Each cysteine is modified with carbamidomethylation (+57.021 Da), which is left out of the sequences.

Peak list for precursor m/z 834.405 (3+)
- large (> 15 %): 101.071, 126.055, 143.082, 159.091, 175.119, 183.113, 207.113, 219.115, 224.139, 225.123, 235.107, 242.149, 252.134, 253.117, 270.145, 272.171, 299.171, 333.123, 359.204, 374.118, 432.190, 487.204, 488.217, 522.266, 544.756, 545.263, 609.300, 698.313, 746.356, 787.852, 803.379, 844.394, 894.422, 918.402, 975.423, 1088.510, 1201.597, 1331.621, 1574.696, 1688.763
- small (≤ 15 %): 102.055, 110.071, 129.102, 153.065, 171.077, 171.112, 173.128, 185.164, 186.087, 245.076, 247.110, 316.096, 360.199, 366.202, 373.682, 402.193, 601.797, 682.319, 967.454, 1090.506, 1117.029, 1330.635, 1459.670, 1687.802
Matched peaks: [(175.119, "y1"), (272.171, "y2"), (359.204, "y3"), (522.266, "y4"), (609.300, "y5"), (746.356, "y6"), (373.682, "y6(2+)"), (803.379, "y7"), (402.193, "y7(2+)"), (918.402, "y8"), (975.423, "y9"), (488.217, "y9(2+)"), (1088.510, "y10"), (544.756, "y10(2+)"), (1201.597, "y11"), (1330.635, "y12"), (1459.670, "y13"), (1574.696, "y14"), (787.852, "y14(2+)"), (1687.802, "y15"), (844.394, "y15(2+)"), (967.454, "y17(2+)"), (171.077, "b1"), (270.145, "b2"), (252.134, "b2-H2O"), (253.117, "b2-NH3"), (366.202, "b3-NH3"), (698.313, "b6-NH3"), (143.082, "a1"), (242.149, "a2"), (171.112, "internal LG"), (186.087, "internal GQ"), (219.115, "internal M(ox)V-CO"), (245.076, "internal DE"), (247.110, "internal M(ox)V"), (299.171, "internal LGQ"), (333.123, "internal GQM(ox)"), (374.118, "internal DEE"), (432.190, "internal GQM(ox)V"), (487.204, "internal IDEE"), (101.071, "Q immonium"), (102.055, "E immonium"), (110.071, "H immonium"), (545.263, "y10(2+)+i")]
Best hit: (ac)-QVLGQM(ox)VIDEELLGDGHSYSPR (medium)

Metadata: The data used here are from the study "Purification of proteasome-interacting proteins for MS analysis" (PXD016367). The material is from Homo sapiens. The study screens for proteins that interact with the proteasome in human HCT116 cells. Cells with an endogenous PSMD6-EGFP-3xFLAG knock-in and untagged wild-type cells were formaldehyde cross-linked, and proteasome complexes were affinity-purified with anti-FLAG beads for LC-MS/MS, with wild type as the background control. Sample details: strain: HCT116; material: cells; genotype: PSMD6-EGFP-3xFLAG knock-in (homozygous); treatment: formaldehyde cross-linking 0.2%; extract: anti-FLAG pull-down, FLAG peptide elution. Proteins were subjected to digestion with trypsin. Precursors were fragmented using HCD; instrument: Q Exactive.